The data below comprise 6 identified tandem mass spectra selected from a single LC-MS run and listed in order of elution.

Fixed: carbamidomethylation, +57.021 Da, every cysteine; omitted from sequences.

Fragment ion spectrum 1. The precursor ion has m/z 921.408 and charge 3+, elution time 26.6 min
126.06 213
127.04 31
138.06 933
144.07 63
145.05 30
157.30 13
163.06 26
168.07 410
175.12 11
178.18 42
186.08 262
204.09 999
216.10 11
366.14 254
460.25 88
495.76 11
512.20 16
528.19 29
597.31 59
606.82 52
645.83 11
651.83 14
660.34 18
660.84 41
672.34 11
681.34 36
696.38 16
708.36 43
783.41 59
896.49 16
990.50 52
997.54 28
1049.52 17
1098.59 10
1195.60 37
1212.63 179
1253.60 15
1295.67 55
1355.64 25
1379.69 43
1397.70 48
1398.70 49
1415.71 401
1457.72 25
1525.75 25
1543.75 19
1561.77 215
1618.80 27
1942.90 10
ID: NTTISVHPSTR, glycosylated (about 1550 Da of glycan, composition uncertain) (90%)
Labelled peaks: [(175.12, "y1"), (460.25, "y4"), (597.31, "y5"), (696.38, "y6"), (783.41, "y7"), (896.49, "y8"), (997.54, "y9"), (1098.59, "y10"), (216.10, "b2"), (138.06, "oxonium HexNAc fragment"), (144.07, "oxonium HexNAc fragment"), (168.07, "oxonium HexNAc-2H2O"), (186.08, "oxonium HexNAc-H2O"), (204.09, "oxonium HexNAc"), (366.14, "oxonium HexHexNAc"), (512.20, "oxonium HexHexNAcFuc"), (528.19, "oxonium Hex2HexNAc"), (606.82, "Y0^2"), (708.36, "Y1^2"), (1212.63, "Y0"), (1415.71, "Y1"), (1561.77, "Y1+Fuc"), (1618.80, "Y2"), (1942.90, "Y4")]

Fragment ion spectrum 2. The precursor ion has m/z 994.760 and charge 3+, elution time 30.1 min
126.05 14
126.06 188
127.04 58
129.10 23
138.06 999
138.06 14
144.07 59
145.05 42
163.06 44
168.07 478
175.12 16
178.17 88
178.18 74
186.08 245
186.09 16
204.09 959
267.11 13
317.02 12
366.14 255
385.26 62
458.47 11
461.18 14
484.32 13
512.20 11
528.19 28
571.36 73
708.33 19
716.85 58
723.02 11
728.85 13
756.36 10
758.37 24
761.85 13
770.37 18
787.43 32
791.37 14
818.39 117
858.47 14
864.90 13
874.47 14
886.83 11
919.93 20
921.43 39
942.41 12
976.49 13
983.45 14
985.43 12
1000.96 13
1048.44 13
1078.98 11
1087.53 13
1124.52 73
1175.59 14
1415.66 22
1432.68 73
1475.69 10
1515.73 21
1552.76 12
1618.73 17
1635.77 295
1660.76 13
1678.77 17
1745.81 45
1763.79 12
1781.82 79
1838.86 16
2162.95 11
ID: GCKDNATDSVPLR plus an N-glycan near 1550 Da; its composition is open (90%)
Labelled peaks: [(175.12, "y1"), (385.26, "y3"), (484.32, "y4"), (571.36, "y5"), (787.43, "y7"), (858.47, "y8"), (1087.53, "y10"), (461.18, "b4"), (1048.44, "b10"), (138.06, "oxonium HexNAc fragment"), (144.07, "oxonium HexNAc fragment"), (168.07, "oxonium HexNAc-2H2O"), (186.08, "oxonium HexNAc-H2O"), (204.09, "oxonium HexNAc"), (366.14, "oxonium HexHexNAc"), (512.20, "oxonium HexHexNAcFuc"), (528.19, "oxonium Hex2HexNAc"), (716.85, "Y0^2"), (818.39, "Y1^2"), (919.93, "Y2^2"), (1000.96, "Y3^2"), (1432.68, "Y0"), (1635.77, "Y1"), (1781.82, "Y1+Fuc"), (1838.86, "Y2"), (2162.95, "Y4"), (186.09, "internal NA")]

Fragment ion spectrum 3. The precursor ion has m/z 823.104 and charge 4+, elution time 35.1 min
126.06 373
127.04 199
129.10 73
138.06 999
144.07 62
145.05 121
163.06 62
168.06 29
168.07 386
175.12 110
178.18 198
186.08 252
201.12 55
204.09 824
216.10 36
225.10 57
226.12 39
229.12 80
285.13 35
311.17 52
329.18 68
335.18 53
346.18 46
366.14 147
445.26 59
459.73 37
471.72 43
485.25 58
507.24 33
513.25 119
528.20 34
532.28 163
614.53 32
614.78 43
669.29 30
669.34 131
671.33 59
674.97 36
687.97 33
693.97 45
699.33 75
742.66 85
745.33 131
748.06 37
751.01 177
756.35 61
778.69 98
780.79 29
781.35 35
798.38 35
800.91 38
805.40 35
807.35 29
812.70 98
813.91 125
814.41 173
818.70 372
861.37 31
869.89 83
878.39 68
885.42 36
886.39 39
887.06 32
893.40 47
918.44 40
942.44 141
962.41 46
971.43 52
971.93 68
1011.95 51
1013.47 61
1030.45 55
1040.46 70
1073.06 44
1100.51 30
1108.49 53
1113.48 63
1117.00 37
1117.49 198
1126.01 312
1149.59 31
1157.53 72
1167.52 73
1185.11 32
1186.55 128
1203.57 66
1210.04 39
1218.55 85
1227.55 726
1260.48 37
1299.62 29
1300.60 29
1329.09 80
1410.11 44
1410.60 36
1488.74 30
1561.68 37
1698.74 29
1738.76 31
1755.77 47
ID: VEFHWGHSNGSAGSEHSVNGR with an N-glycan of about 1038 Da, composition not settled (90%)
Labelled peaks: [(175.12, "y1"), (346.18, "y3"), (532.28, "y5"), (669.34, "y6"), (335.18, "y6^2"), (798.38, "y7"), (885.42, "y8"), (942.44, "y9"), (471.72, "y9^2"), (1013.47, "y10"), (507.24, "y10^2"), (1100.51, "y11"), (1157.53, "y12"), (1738.76, "y17"), (869.89, "y17^2"), (1011.95, "y19^2"), (674.97, "y19^3"), (229.12, "b2"), (513.25, "b4"), (699.33, "b5"), (756.35, "b6"), (893.40, "b7"), (861.37, "y17-NH3^2"), (201.12, "a2"), (485.25, "a4"), (671.33, "a5"), (138.06, "oxonium HexNAc fragment"), (144.07, "oxonium HexNAc fragment"), (168.07, "oxonium HexNAc-2H2O"), (186.08, "oxonium HexNAc-H2O"), (204.09, "oxonium HexNAc"), (366.14, "oxonium HexHexNAc"), (528.20, "oxonium Hex2HexNAc"), (751.01, "Y0^3"), (818.70, "Y1^3"), (886.39, "Y2^3"), (1126.01, "Y0^2"), (1227.55, "Y1^2"), (1329.09, "Y2^2"), (1410.11, "Y3^2"), (216.10, "internal GSA"), (225.10, "internal HS"), (285.13, "internal FH")]

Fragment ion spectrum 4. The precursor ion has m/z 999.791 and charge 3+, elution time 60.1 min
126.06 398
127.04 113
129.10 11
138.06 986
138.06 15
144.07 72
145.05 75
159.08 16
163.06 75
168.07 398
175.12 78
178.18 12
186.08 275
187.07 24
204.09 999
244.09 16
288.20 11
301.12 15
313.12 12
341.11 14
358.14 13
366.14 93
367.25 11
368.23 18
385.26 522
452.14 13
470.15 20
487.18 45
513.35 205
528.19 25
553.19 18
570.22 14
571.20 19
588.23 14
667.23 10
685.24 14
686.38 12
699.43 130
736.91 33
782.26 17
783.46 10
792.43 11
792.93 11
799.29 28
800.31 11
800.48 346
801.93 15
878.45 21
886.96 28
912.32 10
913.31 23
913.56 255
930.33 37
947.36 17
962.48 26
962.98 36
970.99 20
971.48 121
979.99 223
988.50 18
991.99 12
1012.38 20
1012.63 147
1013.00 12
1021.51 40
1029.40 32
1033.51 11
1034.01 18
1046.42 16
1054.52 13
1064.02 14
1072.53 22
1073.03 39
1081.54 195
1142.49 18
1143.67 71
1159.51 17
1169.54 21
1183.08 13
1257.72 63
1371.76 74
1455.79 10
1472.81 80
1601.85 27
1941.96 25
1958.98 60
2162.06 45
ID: GEGNETNNMVITWKPLR, glycosylated (about 1038 Da of glycan, composition uncertain) (90%)
Labelled peaks: [(175.12, "y1"), (288.20, "y2"), (385.26, "y3"), (513.35, "y4"), (699.43, "y5"), (800.48, "y6"), (913.56, "y7"), (1012.63, "y8"), (1143.67, "y9"), (1257.72, "y10"), (1371.76, "y11"), (686.38, "y11^2"), (1472.81, "y12"), (736.91, "y12^2"), (1601.85, "y13"), (886.96, "y15^2"), (187.07, "b2"), (244.09, "b3"), (358.14, "b4"), (487.18, "b5"), (588.23, "b6"), (947.36, "b9"), (1046.42, "b10"), (1159.51, "b11"), (367.25, "y3-H2O"), (368.23, "y3-NH3"), (783.46, "y6-NH3"), (1455.79, "y12-NH3"), (792.43, "y13-H2O^2"), (878.45, "y15-NH3^2"), (341.11, "b4-NH3"), (470.15, "b5-NH3"), (570.22, "b6-H2O"), (571.20, "b6-NH3"), (685.24, "b7-NH3"), (799.29, "b8-NH3"), (930.33, "b9-NH3"), (1029.40, "b10-NH3"), (1142.49, "b11-NH3"), (159.08, "a2"), (138.06, "oxonium HexNAc fragment"), (144.07, "oxonium HexNAc fragment"), (168.07, "oxonium HexNAc-2H2O"), (186.08, "oxonium HexNAc-H2O"), (204.09, "oxonium HexNAc"), (366.14, "oxonium HexHexNAc"), (528.19, "oxonium Hex2HexNAc"), (979.99, "Y0^2"), (1081.54, "Y1^2"), (1183.08, "Y2^2"), (1958.98, "Y0"), (2162.06, "Y1"), (301.12, "internal EGN"), (792.93, "y13-H2O^2 13C")]

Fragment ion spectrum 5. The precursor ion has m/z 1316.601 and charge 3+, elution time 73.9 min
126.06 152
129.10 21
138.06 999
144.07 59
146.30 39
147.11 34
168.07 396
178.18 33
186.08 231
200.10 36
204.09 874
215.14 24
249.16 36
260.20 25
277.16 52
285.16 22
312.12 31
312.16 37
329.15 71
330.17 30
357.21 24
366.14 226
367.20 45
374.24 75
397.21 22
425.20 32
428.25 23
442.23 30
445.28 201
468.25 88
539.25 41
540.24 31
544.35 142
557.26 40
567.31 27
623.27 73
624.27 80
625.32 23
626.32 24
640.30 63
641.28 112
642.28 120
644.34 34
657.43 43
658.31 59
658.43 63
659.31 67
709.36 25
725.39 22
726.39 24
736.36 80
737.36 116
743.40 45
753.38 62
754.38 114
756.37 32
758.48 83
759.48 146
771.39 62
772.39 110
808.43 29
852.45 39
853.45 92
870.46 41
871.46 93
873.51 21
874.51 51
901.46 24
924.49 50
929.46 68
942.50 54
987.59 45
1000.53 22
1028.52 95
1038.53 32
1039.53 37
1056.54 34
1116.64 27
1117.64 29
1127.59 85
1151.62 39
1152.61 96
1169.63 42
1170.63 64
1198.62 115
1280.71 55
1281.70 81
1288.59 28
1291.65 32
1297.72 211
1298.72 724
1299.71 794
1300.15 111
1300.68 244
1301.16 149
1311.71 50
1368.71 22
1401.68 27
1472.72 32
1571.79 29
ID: YIITWDHVVALSNESTVTGYK plus an N-glycan near 1550 Da; its composition is open, taking the precursor as the M+2 isotope peak (90%)
Labelled peaks: [(147.11, "y1"), (367.20, "y3"), (468.25, "y4"), (567.31, "y5"), (1368.71, "y13"), (277.16, "b2"), (929.46, "b7"), (1028.52, "b8"), (1127.59, "b9"), (1198.62, "b10"), (1311.71, "b11"), (129.10, "y1-H2O"), (249.16, "a2"), (901.46, "a7"), (1000.53, "a8"), (1170.63, "a10"), (138.06, "oxonium HexNAc fragment"), (144.07, "oxonium HexNAc fragment"), (168.07, "oxonium HexNAc-2H2O"), (186.08, "oxonium HexNAc-H2O"), (204.09, "oxonium HexNAc"), (366.14, "oxonium HexHexNAc"), (1300.15, "Y1^2"), (1401.68, "Y2^2")]

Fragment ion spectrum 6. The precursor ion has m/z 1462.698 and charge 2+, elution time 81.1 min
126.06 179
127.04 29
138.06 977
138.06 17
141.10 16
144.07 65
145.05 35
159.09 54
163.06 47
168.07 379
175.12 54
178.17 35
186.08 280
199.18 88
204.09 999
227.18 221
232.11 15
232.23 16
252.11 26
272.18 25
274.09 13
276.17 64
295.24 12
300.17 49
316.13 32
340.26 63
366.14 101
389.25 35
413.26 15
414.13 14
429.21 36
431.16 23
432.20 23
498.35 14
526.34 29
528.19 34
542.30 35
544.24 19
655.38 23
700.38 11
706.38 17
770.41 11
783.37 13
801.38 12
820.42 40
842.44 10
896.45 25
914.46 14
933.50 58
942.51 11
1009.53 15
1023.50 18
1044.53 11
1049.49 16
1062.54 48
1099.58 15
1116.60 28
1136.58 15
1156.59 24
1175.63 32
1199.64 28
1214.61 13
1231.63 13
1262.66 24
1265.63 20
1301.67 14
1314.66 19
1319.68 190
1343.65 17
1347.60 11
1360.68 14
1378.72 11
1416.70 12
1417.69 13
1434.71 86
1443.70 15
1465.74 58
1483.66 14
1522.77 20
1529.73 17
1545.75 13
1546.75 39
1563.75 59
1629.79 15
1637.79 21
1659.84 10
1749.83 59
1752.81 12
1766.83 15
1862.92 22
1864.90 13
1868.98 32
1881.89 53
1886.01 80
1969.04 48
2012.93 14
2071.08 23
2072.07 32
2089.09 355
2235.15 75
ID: ILIWEDGSLEINN(HexNAc2Hex3Fuc1)ITR (90%)
Labelled peaks: [(175.12, "y1"), (276.17, "y2"), (389.25, "y3"), (1116.60, "y10"), (1231.63, "y11"), (1360.68, "y12"), (1546.75, "y13"), (1659.84, "y14"), (227.18, "b2"), (340.26, "b3"), (526.34, "b4"), (655.38, "b5"), (770.41, "b6"), (914.46, "b8"), (1156.59, "b10"), (842.44, "y7-NH3"), (1099.58, "y10-NH3"), (1214.61, "y11-NH3"), (1343.65, "y12-NH3"), (1529.73, "y13-NH3"), (896.45, "b8-H2O"), (1009.53, "b9-H2O"), (199.18, "a2"), (498.35, "a4"), (138.06, "oxonium HexNAc fragment"), (144.07, "oxonium HexNAc fragment"), (168.07, "oxonium HexNAc-2H2O"), (186.08, "oxonium HexNAc-H2O"), (204.09, "oxonium HexNAc"), (366.14, "oxonium HexHexNAc"), (528.19, "oxonium Hex2HexNAc"), (1886.01, "Y0"), (2089.09, "Y1"), (2235.15, "Y1+Fuc"), (272.18, "internal IW-CO"), (300.17, "internal IW"), (316.13, "internal WE"), (413.26, "internal LIW"), (429.21, "internal IWE"), (431.16, "internal WED"), (542.30, "internal LIWE"), (544.24, "internal IWED"), (159.09, "imm W")]

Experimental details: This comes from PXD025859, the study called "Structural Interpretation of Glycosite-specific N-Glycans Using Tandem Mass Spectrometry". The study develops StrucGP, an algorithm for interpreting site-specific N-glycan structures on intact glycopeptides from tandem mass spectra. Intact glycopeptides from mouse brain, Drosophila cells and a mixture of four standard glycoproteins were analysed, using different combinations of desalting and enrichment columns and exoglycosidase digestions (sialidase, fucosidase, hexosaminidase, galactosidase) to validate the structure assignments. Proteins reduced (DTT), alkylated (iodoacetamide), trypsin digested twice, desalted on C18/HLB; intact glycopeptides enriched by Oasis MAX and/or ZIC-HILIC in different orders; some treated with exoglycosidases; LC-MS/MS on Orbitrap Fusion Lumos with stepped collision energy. Conditions of this sample: organism: Mus musculus; material: brain; treatment: hexosaminidase. Enzyme used for proteolysis: trypsin. Precursors were fragmented using HCD; instrument: Orbitrap Fusion Lumos.